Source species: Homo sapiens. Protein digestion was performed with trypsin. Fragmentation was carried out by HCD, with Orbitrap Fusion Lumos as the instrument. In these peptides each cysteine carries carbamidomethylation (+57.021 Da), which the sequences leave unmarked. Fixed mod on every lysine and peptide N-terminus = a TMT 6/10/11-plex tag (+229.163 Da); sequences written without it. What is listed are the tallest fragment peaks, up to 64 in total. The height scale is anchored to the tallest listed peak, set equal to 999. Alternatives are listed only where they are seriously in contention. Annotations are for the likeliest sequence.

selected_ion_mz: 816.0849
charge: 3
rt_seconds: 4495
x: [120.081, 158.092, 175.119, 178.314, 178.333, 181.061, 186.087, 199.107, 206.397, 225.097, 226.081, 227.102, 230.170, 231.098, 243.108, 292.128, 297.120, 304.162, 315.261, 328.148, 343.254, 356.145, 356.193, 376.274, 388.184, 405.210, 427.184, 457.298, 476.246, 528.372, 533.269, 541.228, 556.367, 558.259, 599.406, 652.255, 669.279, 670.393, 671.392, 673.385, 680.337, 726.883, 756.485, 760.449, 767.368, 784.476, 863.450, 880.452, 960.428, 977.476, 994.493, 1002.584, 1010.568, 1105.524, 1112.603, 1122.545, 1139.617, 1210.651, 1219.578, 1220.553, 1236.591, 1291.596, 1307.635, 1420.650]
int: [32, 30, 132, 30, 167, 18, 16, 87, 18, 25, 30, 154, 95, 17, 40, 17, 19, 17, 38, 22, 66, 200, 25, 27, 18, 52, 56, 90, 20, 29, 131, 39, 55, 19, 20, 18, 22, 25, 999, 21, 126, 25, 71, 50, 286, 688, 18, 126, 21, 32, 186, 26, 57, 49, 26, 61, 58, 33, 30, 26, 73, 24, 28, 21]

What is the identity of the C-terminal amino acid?
R (arginine).

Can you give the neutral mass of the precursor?
2445.233 Da, the result of (m/z minus 1.00728) times 3.

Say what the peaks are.
b4 at 671.392; b5 at 784.476; y7 at 767.368; int. PEE at 356.145; y9 at 994.493; int. PE at 227.102; y1 at 175.119; y5 at 533.269; y8 at 880.452; y6 at 680.337; intact tag at 230.170; b2 at 457.298; int. PE-28 at 199.107; y11 at 1236.591; a5 at 756.485; b1 at 343.254; y10 at 1122.545; b8 at 1139.617; b7 at 1010.568; int. PEEA at 427.184; b3 at 556.367; y3 at 405.210; y10-17 at 1105.524; int. NQ at 243.108; int. PEEAN at 541.228; a1 at 315.261; b9 at 1210.651; immonium F at 120.081; y9-17 at 977.476; y11-17 at 1219.578; y1-17 at 158.092; a3 at 528.372; y12 at 1307.635; int. QNL at 356.193; int. PEEANQ at 669.279; y4 at 476.246; y3-17 at 388.184; y2 at 304.162; int. TE at 231.098; int. SFG at 292.128; int. AN at 186.087

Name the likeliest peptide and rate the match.
  INVDIPEEANQNLSFGATER, confident, 99%

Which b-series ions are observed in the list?
b1, b2, b3, b4, b5, b7, b8 and b9.